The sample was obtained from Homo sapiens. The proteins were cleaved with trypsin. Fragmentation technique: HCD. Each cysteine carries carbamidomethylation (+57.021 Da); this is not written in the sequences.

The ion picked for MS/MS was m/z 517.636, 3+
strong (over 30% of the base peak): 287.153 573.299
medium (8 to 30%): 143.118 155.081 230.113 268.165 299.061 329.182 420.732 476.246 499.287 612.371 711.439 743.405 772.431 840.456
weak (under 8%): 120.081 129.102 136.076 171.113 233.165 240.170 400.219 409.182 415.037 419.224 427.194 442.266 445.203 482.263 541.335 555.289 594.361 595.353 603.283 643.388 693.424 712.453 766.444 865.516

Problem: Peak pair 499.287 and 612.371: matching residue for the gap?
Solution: Delta = 113.084; match: leucine or isoleucine (L/I) (residue mass 113.084).

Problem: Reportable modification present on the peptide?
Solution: No, none.

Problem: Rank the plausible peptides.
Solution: AVTQVLVPGLPGGGSAK
Confidence in the match: 0.99

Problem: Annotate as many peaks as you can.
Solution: 419.22: y5 | 476.25: y6 | 573.30: y7 | 287.15: y7++ | 743.41: y9 | 840.46: y10 | 420.73: y10++ | 171.11: b2 | 400.22: b4 | 499.29: b5 | 612.37: b6 | 711.44: b7 | 865.52: b9 | 129.10: y1-H2O | 230.11: y6-NH3++ | 555.29: y7-H2O | 482.26: b5-NH3 | 594.36: b6-H2O | 693.42: b7-H2O | 143.12: a2 | 155.08: int. PG | 268.17: int. PGL | 329.18: int. VTQ | 427.19: int. PGGGSA | 442.27: int. TQVL

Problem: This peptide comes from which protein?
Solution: Small ribosomal subunit protein uS15m (MRPS15, P82914), residues 16 to 32.